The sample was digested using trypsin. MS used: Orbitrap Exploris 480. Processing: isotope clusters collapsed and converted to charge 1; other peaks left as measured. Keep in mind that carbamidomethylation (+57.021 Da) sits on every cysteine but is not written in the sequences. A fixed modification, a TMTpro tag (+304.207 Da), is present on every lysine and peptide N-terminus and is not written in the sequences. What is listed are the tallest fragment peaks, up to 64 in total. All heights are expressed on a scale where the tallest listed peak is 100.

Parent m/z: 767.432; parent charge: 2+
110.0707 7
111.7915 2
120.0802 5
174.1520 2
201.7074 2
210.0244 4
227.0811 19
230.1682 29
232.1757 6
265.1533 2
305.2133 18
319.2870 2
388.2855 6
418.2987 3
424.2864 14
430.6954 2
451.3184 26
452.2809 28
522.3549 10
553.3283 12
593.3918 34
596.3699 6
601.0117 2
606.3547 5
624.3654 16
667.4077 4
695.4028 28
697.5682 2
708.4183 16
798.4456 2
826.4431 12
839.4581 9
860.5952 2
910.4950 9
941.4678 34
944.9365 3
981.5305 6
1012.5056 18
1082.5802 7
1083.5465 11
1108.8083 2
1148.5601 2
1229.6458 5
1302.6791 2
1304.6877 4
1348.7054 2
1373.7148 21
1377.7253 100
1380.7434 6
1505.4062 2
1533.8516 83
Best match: FTAAMDAAK
How sure: 0.99
Other possibilities: none close
Mods: only the fixed ones
Molecular formula: C56[13C]14H114N12[15N]4O19S
Calculated monoisotopic mass: 1532.8518 Da
Backbone bonds with an ion: 8 of 8
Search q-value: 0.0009
Measured neutral mass: 1532.849 Da
Order taken from the database: none
Marked peaks: y(1) 451.32, y(2) 522.35, y(3) 593.39, y(4) 708.42, y(5) 839.46, y(6) 910.50, y(7) 981.53, y(8) 1082.58, b(1) 452.28, b(2) 553.33, b(3) 624.37, b(4) 695.40, b(5) 826.44, b(6) 941.47, b(7) 1012.51, b(8) 1083.55, b(3)-H2O 606.35, a(1) 424.29, a(3) 596.37, a(4) 667.41, a(5) 798.45, prec 1533.85, F immonium 120.08, cleaved tag 305.21